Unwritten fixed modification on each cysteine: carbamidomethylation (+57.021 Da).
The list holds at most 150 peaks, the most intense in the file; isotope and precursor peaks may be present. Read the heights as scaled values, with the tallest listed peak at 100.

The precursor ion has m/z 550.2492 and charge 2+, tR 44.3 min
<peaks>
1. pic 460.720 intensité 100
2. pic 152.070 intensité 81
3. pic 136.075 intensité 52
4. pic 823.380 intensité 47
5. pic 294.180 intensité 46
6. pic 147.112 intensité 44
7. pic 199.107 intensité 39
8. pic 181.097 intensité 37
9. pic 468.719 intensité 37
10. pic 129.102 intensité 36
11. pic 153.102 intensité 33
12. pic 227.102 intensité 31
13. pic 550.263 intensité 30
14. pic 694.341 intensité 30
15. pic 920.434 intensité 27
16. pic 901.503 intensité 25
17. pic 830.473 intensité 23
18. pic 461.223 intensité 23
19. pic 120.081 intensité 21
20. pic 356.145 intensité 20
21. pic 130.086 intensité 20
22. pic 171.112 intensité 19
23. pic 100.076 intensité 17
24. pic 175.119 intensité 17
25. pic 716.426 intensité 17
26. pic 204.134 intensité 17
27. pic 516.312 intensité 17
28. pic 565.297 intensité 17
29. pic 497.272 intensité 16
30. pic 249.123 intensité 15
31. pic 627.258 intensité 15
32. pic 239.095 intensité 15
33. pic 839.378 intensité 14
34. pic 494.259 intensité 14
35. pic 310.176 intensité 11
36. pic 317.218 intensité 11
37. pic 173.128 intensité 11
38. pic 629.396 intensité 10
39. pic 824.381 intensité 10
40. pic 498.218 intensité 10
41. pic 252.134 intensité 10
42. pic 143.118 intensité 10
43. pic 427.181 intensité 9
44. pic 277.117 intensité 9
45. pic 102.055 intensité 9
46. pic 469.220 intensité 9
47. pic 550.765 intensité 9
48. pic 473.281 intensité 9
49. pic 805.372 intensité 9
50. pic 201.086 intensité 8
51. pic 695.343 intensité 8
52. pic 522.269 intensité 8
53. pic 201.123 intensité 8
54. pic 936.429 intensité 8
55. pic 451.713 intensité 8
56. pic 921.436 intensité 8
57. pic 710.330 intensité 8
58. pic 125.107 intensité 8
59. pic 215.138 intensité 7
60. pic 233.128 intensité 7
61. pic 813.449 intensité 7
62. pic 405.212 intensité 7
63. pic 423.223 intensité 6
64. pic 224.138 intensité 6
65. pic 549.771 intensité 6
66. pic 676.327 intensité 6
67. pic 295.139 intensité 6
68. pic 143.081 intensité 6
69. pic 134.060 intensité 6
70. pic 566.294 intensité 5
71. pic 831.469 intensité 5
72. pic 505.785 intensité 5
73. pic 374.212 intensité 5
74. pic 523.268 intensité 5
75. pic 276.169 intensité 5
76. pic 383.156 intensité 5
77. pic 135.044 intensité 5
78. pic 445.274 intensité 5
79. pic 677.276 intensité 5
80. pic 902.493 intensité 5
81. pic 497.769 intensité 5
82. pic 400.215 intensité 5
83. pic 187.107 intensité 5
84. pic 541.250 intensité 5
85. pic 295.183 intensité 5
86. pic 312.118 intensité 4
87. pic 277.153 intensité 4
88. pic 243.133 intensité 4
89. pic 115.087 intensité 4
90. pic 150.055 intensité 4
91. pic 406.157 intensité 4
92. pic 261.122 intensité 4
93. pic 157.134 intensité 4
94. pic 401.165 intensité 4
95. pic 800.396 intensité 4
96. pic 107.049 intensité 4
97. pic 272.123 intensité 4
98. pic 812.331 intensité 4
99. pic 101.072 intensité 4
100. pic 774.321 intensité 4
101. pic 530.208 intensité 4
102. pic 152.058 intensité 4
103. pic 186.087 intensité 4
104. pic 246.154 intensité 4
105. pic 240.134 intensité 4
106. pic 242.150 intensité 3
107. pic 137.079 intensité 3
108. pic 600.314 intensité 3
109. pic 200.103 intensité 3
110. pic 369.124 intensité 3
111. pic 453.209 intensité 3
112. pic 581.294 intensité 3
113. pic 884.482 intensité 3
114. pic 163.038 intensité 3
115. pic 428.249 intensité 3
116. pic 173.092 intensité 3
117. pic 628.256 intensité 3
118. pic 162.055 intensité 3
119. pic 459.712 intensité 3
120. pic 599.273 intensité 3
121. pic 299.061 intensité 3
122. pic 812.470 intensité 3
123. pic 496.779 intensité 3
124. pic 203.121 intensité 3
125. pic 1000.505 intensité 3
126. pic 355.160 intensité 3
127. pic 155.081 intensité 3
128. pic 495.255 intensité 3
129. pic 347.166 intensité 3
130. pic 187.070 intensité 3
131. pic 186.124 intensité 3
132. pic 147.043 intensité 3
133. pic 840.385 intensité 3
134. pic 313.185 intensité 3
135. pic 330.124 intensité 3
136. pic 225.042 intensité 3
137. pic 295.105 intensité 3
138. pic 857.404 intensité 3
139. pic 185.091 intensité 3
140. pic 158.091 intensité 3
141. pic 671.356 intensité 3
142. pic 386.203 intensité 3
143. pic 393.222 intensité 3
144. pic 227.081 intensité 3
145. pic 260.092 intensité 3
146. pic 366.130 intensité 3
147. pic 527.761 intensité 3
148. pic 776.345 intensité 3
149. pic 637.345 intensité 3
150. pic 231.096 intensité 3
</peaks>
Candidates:
1. YP(+15.99)EEAAEFK, probability 70%
2. another sequence or form, probability 30%
Neutral mass: 1098.484 Da
Assignments: 136.075 is imm. Y; 823.380 is y7; 294.180 is y2; 147.112 is y1; 468.719 is y8(2+); 129.102 is y1-18; 694.341 is y6; 120.081 is imm. F; 130.086 is y1-17; 565.297 is y5; 249.123 is a2; 494.259 is y4; 824.381 is y7+i; 277.117 is b2; 102.055 is imm. E; 469.220 is y8(2+)+i; 805.372 is y7-18; 695.343 is y6+i; 936.429 is y8; 405.212 is y3-18; 423.223 is y3; 676.327 is y6-18; 276.169 is y2-18; 677.276 is b6; 295.183 is y2+i; 277.153 is y2-17; 406.157 is b3; 401.165 is int(EEAA); 272.123 is int(EAA); 137.079 is imm. Y+i; 459.712 is y8-18(2+)

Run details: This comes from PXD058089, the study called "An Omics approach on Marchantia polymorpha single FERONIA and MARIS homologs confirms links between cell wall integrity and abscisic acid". The sample originates from Marchantia polymorpha. Sample conditions: run type: fraction series; material: thallus with rhizoids; pooled conditions: Tak-1, Tak-2, Mpfer-1, Mpmri-1; extract: strong cation exchange fractionation; fraction: SCX fraction 5. Peptides were produced with trypsin as the protease. MS2 spectra: HCD, acquired on Q Exactive Plus.